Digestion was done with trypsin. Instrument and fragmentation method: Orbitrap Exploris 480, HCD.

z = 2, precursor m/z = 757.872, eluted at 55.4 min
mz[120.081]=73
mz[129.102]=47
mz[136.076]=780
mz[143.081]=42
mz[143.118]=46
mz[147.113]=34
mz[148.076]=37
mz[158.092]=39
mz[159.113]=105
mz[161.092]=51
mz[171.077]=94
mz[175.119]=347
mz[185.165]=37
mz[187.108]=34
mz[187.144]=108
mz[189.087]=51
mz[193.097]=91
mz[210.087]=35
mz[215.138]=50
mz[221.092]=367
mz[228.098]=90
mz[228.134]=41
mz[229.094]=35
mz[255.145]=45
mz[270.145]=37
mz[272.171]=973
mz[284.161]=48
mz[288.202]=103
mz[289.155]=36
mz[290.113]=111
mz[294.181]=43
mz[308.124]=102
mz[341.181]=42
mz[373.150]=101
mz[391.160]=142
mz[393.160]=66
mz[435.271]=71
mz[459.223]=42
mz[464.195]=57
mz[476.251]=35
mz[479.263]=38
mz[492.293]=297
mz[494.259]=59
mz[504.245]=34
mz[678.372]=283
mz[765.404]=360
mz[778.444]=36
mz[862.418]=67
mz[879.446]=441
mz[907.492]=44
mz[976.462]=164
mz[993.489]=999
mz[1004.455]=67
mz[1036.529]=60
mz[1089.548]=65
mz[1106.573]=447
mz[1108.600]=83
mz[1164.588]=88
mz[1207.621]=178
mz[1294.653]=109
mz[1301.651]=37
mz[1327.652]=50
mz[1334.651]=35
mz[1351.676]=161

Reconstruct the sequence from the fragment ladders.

The precursor ion (m/z 757.872, charge 2+) has a neutral mass of 1513.729 Da.

y fragments, read from the C-terminus, starting with one water and one proton (19.018):
y1 175.119: +156.101 = R
y2 288.202: +113.083 = L/I
y3 435.271: +147.069 = F
y4 492.293: +57.022 = G
y5 678.372: +186.079 = W
y6 765.404: +87.032 = S
y7 879.446: +114.042 = N
y8 993.489: +114.043 = N
y9 1106.573: +113.084 = L/I
y10 1207.621: +101.048 = T
y11 1294.653: +87.032 = S
y12 1351.676: +57.023 = G
Between the last y ion and the whole peptide (MH+): 163.06 = Y

Start at 1.007 (a proton) and follow the b series from the N-terminus:
b2 221.092: +220.085 = possibly G + Y
b3 308.124: +87.032 = S

The spectrum matches YGSTLNNSWGFIR, whose calculated mass is 1513.731 Da. The ladders do not distinguish L from I.

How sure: confident, 99%
Explained peaks:
175.119 → y1 +R
288.202 → y2 +I
435.271 → y3 +F
492.293 → y4 +G
678.372 → y5 +W
765.404 → y6 +S
879.446 → y7 +N
993.489 → y8 +N
1106.573 → y9 +L
1207.621 → y10 +T
1294.653 → y11 +S
1351.676 → y12 +G
221.092 → b2 +YG
308.124 → b3 +S
158.092 → y1-NH3
862.418 → y7-NH3
976.462 → y8-NH3
1089.548 → y9-NH3
1334.651 → y12-NH3
290.113 → b3-H2O
391.160 → b4-H2O
504.245 → b5-H2O
193.097 → a2
161.092 → int(ST-CO)
171.077 → int(ST-H2O)
187.144 → int(TL-CO)
189.087 → int(ST)
215.138 → int(TL)
228.134 → int(LN)
229.094 → int(NN)
120.081 → immonium F
136.076 → immonium Y